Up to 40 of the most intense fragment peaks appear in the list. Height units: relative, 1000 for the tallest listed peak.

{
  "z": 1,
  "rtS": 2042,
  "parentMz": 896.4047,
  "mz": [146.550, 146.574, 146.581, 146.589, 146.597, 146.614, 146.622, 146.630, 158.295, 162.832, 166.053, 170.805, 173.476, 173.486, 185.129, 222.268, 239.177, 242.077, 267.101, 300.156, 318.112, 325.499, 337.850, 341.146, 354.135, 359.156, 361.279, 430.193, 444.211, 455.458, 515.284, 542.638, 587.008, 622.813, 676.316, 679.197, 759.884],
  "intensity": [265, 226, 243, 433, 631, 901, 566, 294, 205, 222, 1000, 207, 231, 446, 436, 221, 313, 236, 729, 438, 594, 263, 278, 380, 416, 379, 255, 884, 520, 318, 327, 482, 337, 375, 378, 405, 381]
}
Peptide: ALDSGVSTM(+15.99) (confidence 99%)
Modified residues: oxidation on M9; Theoretical neutral mass: 895.3957 Da; Explained intensity: 26%; Backbone bonds with an ion: 6 of 8; Protein match: Mitochondrial carrier homolog 2 (MTCH2, Q9Y6C9)
Peak annotations: y1 (166.053), y2 (267.101), b5 (444.211), b3 (300.156), b2 (185.129), y3 (354.135), internal DSGV (359.156)

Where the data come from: Sample organism: Homo sapiens. Recorded for this sample: run type: fraction series; strain: SK-N-MC expressing HLA-A*02:01; material: cells; health: Ewing sarcoma; treatment: untreated; extract: HLA class I peptides (bb7.2 immunoprecipitation); fraction: 3. The analysis was done without digesting the sample with a protease. Instrument for these spectra: Orbitrap Fusion.